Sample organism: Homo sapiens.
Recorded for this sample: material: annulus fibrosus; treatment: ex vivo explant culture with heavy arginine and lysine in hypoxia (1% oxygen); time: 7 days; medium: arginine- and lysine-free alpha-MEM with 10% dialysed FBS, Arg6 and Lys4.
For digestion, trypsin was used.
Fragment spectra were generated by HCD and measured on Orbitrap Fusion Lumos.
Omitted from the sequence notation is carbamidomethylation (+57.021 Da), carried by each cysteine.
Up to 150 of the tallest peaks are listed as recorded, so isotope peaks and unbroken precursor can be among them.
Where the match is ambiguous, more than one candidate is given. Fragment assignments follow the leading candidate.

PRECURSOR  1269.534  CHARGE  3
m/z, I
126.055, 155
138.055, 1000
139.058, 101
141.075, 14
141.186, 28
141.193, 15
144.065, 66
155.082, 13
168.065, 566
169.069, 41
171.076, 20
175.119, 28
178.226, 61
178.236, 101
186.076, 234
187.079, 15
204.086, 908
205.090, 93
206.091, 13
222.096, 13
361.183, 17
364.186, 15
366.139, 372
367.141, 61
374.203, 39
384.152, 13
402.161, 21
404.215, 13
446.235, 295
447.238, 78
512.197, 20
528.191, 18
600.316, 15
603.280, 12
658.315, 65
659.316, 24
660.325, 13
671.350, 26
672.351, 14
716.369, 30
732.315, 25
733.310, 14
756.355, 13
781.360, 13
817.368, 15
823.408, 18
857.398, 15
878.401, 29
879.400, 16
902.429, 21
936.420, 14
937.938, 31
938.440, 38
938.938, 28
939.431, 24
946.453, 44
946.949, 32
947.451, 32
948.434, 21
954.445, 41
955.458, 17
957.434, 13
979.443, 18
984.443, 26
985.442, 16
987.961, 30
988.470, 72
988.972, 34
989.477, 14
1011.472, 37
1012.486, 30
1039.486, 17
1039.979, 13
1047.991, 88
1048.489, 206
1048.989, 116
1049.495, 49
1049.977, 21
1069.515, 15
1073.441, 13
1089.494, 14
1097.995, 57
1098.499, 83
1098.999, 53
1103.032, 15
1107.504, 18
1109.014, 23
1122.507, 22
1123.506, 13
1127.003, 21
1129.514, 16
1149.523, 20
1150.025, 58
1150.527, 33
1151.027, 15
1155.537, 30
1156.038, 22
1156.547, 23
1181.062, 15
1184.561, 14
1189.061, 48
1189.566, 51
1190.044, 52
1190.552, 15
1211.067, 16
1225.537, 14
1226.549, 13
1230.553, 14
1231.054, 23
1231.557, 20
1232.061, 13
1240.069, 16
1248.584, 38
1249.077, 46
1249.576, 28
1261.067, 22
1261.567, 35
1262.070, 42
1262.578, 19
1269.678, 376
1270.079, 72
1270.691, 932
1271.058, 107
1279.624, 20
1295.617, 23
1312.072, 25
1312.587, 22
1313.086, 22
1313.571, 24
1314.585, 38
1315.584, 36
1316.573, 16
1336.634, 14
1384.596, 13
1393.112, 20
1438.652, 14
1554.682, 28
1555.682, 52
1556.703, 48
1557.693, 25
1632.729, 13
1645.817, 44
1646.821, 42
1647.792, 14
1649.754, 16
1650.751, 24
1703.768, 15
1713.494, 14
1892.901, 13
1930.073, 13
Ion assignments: 138.06 HexNAc fragment oxonium; 204.09 HexNAc oxonium; 168.07 HexNAc-2H2O oxonium; 366.14 HexHexNAc oxonium; 446.24 y_4; 186.08 HexNAc-H2O oxonium; 1048.49 Y1²⁺ isotope; 1048.99 Y1²⁺ 2nd isotope; 139.06 HexNAc fragment oxonium isotope; 205.09 HexNAc oxonium isotope; 1047.99 Y1²⁺; 447.24 y_4 isotope; 144.07 HexNAc fragment oxonium; 658.32 y_6; 367.14 HexHexNAc oxonium isotope; 1049.50 Y1²⁺ 3rd isotope; 946.45 Y0²⁺; 169.07 HexNAc-2H2O oxonium isotope; 946.95 Y0²⁺ isotope; 947.45 Y0²⁺ 2nd isotope; 878.40 y_8; 175.12 y_1; 671.35 b_6; 659.32 y_6 isotope; 1231.05 Y3²⁺ isotope; 512.20 HexHexNAcFuc oxonium; 1231.56 Y3²⁺ 2nd isotope; 1149.52 Y2²⁺; 979.44 y_9; 528.19 Hex2HexNAc oxonium; 1107.50 y_10; 879.40 y_8 isotope; 187.08 HexNAc-H2O oxonium isotope; 364.19 b_3; 600.32 b_5; 1230.55 Y3²⁺; 672.35 b_6 isotope; 1089.49 y_10-H2O; 206.09 HexNAc oxonium 2nd isotope; 660.33 y_6 2nd isotope; 1232.06 Y3²⁺ 3rd isotope
Sequence: TVYVHANQTGYPDPSSR plus an N-glycan near 1915 Da; its composition is open
Estimated probability: 90%
Other possibilities: none